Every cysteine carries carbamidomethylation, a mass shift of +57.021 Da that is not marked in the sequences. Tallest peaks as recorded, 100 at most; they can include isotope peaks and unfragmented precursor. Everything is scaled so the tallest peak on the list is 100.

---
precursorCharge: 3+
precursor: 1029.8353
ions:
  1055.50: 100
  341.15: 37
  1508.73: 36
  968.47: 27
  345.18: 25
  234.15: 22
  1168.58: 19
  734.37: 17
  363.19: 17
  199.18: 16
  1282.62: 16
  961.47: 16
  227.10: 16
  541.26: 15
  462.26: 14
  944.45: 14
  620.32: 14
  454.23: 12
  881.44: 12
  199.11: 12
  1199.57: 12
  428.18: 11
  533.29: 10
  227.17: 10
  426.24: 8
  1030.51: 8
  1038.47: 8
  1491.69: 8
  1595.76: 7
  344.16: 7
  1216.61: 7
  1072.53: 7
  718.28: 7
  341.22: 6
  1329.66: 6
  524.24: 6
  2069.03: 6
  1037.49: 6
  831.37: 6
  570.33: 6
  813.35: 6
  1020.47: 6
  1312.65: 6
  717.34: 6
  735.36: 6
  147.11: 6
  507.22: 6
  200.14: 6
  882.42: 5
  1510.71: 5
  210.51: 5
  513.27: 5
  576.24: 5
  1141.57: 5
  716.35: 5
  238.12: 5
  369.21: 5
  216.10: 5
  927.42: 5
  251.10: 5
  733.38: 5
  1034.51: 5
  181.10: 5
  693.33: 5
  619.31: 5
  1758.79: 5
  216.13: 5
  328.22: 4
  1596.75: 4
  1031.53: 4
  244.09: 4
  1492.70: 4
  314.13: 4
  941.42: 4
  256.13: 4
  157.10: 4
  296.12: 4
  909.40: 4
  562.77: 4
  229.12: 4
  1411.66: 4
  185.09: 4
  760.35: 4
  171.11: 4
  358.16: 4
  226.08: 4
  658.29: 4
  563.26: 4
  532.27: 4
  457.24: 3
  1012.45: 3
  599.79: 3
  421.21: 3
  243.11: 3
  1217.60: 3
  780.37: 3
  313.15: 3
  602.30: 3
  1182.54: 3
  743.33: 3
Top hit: IITNQYNNPTGLYSPENISSFNSAVESK (confidence 0.99)
Mods: none | Elemental formula: C135H207N35O48 | Intensity explained: 79% | Bond coverage: 22 of 27 | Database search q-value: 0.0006 | Neutral mass: 3086.484 Da
Ion assignments:
ion	m/z
y10	1055.50
internal PEN	341.15
y14	1508.73
y9	968.47
y3-H2O	345.18
y2	234.15
y11	1168.58
y7	734.37
y3	363.19
a2	199.18
y12	1282.62
b8	961.47
internal PE	227.10
internal PENIS	541.26
y4	462.26
b8-NH3	944.45
y6	620.32
internal PENI	454.23
y8	881.44
internal PT	199.11
b11-NH3	1199.57
internal SPEN	428.18
y5	533.29
b2	227.17
y10-NH3	1038.47
y14-NH3	1491.69
y15	1595.76
internal TNQ	344.16
b11	1216.61
b12	1329.66
y10-H2O	1037.49
b5	570.33
b12-NH3	1312.65
y7-NH3	717.34
y1	147.11
internal TNQY	507.22
b10-H2O	1141.57
b6-NH3	716.35
internal PTG-H2O	238.12
internal PTGL	369.21
internal TN	216.10
internal YS	251.10
b6	733.38
internal PT-H2O	181.10
internal PTGLYS	619.31
y16	1758.79
y2-H2O	216.13
b3	328.22
internal EN	244.09
y14-NH3 13C	1492.70
internal SPE	314.13
internal PTG	256.13
internal SP-CO	157.10
internal SPE-H2O	296.12
internal VE	229.12
y13	1411.66
internal SP	185.09
internal GL	171.11
internal EN-H2O	226.08
internal ITNQ	457.24
internal GLYS	421.21
internal NQ	243.11
internal NPT	313.15

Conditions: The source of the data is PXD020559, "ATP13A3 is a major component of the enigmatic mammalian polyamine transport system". organism=Cricetulus griseus. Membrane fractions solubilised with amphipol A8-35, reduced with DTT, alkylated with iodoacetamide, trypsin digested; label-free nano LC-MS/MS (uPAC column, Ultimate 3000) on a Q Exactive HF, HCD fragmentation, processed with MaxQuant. Recorded for this sample: strain: CHO cells; material: cells; extract: membrane fraction. The sample was digested using trypsin. The instrument in this experiment was Q Exactive HF. Charge deconvolution was applied to those fragments whose charge was readable.